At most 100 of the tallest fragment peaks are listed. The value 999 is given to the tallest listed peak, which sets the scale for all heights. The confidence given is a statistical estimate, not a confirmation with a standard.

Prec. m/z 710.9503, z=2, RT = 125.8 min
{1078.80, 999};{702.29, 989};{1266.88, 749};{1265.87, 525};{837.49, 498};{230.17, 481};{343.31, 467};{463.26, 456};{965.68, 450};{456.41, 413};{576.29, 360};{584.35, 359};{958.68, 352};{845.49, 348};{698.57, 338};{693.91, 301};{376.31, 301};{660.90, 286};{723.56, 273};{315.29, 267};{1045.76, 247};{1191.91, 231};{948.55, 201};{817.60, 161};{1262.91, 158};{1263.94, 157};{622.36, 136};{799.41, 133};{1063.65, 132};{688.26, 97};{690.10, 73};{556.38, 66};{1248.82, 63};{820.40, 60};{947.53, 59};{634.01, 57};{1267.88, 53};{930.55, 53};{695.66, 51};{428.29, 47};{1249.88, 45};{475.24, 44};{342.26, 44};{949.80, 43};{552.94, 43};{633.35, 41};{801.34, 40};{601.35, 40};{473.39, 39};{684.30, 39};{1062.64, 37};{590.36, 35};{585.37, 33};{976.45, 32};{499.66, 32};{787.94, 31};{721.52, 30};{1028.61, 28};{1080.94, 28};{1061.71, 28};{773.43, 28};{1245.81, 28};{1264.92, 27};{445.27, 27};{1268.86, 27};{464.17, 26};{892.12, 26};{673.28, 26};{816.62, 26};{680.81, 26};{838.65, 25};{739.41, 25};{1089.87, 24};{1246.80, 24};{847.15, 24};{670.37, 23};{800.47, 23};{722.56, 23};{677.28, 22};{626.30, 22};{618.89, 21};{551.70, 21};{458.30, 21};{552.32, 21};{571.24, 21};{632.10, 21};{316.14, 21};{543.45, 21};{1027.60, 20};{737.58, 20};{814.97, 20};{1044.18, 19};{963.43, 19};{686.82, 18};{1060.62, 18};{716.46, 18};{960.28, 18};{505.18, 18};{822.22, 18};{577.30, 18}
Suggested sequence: [TMT6plex]-ILQNFLSK[TMT6plex] (0.99)
Modifications: a TMT 6/10/11-plex tag on the N-terminus and a TMT 6/10/11-plex tag on K8; Chemical formula: C61[13C]8H115N13[15N]2O16; Theoretical neutral mass: 1419.8855 Da; Precursor error: +0.4 ppm; From protein: Protein SDA1 (PAPYR_3715, A0ABQ8UTD5); Protein positions: 152-159; Protein's organism: Paratrimastix pyriformis; Observed mass: 1419.886 Da; Residues the ladder does not order: none
Labelled peaks: 315.29 -> a1+, 343.31 -> b1+, 376.31 -> y1+, 445.27 -> y2-H2O+, 456.41 -> b2+, 463.26 -> y2+, 464.17 -> y2+ M+1, 556.38 -> a3+, 576.29 -> y3+, 577.30 -> y3+ M+1, 584.35 -> b3+, 585.37 -> b3+ M+1, 698.57 -> b4+, 702.29 -> precursor-H2O++, 723.56 -> y4+, 817.60 -> a5+, 837.49 -> y5+, 838.65 -> y5+ M+1, 845.49 -> b5+, 947.53 -> y6-H2O+, 948.55 -> y6-NH3+, 958.68 -> b6+, 965.68 -> y6+, 1027.60 -> b7-H2O+, 1028.61 -> b7-NH3+, 1045.76 -> b7+, 1061.71 -> y7-NH3+, 1078.80 -> y7+

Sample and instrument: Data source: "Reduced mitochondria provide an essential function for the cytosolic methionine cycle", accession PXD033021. Organism of origin: Paratrimastix pyriformis. Experimental condition: material: cells; tmt channels: differential centrifugation subcellular fractions (LOPIT). The proteins had been digested by trypsin. Setup: Orbitrap Fusion, CID. Expect fragment mass errors of up to 0.5 m/z.